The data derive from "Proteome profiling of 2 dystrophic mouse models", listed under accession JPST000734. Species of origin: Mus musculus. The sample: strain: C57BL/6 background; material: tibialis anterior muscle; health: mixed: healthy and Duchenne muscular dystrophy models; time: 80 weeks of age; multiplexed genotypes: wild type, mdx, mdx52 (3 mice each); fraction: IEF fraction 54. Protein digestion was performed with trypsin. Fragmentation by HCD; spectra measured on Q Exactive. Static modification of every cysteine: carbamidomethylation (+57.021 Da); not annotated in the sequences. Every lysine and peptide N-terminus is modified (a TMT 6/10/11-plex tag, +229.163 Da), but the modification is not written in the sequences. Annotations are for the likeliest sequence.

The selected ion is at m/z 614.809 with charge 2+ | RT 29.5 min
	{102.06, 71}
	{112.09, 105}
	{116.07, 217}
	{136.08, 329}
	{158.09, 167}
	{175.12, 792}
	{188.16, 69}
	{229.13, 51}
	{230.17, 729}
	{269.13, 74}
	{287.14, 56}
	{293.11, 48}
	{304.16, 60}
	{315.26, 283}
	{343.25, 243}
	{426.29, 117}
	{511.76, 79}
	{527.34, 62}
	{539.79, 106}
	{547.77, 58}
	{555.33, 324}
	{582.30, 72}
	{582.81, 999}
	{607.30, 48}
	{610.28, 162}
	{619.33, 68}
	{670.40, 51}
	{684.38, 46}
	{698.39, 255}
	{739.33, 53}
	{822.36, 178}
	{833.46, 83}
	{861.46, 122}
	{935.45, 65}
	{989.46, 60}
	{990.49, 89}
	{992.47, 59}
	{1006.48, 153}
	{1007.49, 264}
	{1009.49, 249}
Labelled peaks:
175.12  y1
304.16  y2
610.28  y4
739.33  y5
343.25  b1
619.33  b3
158.09  y1-NH3
287.14  y2-NH3
822.36  y6-CH4SO
426.29  b2-CH4SO
555.33  b3-CH4SO
698.39  b4-CH4SO
861.46  b5-CH4SO
315.26  a1
582.81  p-CH4SO++
102.06  imm E
112.09  imm R-NH3
136.08  imm Y
230.17  tag ion
Ranked matches:
- LM[Oxidation]EE[Methyl]YER	good, 85%
Modified residues: oxidation on M2 and methylation on E4 | Chemical formula: C50[13C]4H86N11[15N]O18S | Calculated mass: 1227.6008 Da | Explained intensity: 72% | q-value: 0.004 | Observed mass: 1227.603 Da | Residues the ladder does not order: E4-Y5